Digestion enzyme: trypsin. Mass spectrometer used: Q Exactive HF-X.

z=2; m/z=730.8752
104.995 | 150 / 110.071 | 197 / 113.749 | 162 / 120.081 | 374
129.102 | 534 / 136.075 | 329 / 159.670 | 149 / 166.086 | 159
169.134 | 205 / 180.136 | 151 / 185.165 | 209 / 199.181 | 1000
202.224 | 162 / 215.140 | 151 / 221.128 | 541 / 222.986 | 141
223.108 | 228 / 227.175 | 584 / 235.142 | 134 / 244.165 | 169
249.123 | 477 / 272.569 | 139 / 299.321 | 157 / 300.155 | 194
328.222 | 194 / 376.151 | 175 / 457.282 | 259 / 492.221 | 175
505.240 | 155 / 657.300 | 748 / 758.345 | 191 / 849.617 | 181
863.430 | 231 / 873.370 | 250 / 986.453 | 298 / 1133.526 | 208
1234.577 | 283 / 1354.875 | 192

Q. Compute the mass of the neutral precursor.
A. With 1.00728 as the proton mass, (m/z − 1.00728) × 2 = 1459.736 Da.

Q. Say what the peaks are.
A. {"166.086": "y(1)", "657.300": "y(6)", "758.345": "y(7)", "873.370": "y(8)", "986.453": "y(9)", "1133.526": "y(10)", "1234.577": "y(11)", "227.175": "b(2)", "328.222": "b(3)", "457.282": "b(4)-H2O", "199.181": "a(2)", "215.140": "int(IT)", "221.128": "int(TF-CO)", "249.123": "int(TF)", "492.221": "int(PGHEA)", "110.071": "H immonium", "120.081": "F immonium"}

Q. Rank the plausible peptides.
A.
1. LITFIDTPGHEAF	99%

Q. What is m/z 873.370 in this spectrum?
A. That's y(8) at m/z 873.370, in other words the last 8 residues (DTPGHEAF), charge 1+.

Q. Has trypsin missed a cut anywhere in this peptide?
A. No.